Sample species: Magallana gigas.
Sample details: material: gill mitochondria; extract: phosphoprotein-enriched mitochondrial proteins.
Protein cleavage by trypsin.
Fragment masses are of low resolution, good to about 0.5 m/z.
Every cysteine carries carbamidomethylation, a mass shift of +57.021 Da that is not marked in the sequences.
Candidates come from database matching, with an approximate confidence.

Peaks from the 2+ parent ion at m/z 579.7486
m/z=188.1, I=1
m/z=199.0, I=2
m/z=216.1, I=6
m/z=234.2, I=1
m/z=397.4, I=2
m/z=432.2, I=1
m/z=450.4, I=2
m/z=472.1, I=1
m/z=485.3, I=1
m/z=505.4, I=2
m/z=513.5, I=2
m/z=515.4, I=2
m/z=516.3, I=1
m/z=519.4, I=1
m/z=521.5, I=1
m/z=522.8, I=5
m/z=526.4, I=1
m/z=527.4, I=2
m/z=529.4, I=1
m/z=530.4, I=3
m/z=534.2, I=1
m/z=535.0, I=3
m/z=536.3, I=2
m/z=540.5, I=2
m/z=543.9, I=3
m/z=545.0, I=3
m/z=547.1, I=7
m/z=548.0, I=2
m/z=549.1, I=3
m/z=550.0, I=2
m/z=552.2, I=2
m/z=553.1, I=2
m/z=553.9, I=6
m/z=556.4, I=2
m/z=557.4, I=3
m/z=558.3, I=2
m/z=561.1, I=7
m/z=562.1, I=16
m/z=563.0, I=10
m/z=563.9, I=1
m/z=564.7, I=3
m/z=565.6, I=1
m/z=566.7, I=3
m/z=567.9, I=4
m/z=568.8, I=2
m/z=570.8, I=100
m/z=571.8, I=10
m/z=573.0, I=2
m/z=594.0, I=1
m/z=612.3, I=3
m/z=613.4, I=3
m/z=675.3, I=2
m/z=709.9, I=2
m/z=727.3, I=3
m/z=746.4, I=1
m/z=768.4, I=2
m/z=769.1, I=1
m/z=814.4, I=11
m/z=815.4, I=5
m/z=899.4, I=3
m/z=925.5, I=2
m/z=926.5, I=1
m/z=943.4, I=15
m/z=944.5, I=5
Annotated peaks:
199.0,b2-17
522.8,y9^2
547.1,b5
548.0,b5 M+1
570.8,precursor-18^2
612.3,y5
727.3,y6
814.4,y7
815.4,y7 M+1
943.4,y8
944.5,y8 M+1
Suggested sequence: NTESDNTYSK (0.99)
Chemical formula: C46H71N13O22 | Theoretical neutral mass: 1157.4837 Da | Precursor mass error: -0.9 ppm | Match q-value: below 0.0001 | From protein: Deleted in malignant brain tumors 1 protein (A0A8W8NNA0) | Precursor neutral mass: 1157.483 Da